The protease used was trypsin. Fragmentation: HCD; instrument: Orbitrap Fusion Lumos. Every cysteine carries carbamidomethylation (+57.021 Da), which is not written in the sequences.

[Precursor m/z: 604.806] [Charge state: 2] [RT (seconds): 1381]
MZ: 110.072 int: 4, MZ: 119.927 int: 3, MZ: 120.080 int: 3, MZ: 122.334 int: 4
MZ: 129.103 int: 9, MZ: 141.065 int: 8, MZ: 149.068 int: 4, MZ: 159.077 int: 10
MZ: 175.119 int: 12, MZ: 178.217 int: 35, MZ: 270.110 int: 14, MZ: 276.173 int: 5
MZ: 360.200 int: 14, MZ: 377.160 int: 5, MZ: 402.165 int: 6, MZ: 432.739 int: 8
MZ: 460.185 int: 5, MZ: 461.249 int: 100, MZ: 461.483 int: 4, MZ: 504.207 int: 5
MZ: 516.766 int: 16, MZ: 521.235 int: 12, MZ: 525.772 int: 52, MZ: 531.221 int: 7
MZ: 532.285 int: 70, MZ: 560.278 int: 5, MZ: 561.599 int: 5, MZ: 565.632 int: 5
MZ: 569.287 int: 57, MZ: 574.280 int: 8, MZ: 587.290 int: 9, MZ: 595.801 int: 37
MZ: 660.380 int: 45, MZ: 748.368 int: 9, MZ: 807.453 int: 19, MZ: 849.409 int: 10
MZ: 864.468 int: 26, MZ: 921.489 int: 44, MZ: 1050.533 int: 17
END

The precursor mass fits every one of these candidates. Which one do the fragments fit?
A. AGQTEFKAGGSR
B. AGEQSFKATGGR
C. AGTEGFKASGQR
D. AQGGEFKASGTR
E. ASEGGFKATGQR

Option E, ASEGGFKATGQR.

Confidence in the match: confident, 99%
Labelled peaks: imm. F (120.080); b2-H2O (141.065); b2 (159.077); y1 (175.119); b3-H2O (270.110); internal-FK (276.173); y3 (360.200); b5 (402.165); y8++ (432.739); y4 (461.249); y10-H2O++ (516.766); y10++ (525.772); b6-H2O (531.221); y5 (532.285); y11-H2O++ (560.278); y11++ (569.287); precursor-H2O++ (595.801); y6 (660.380); b8 (748.368); y7 (807.453); b9 (849.409); y8 (864.468); y9 (921.489); y10 (1050.533)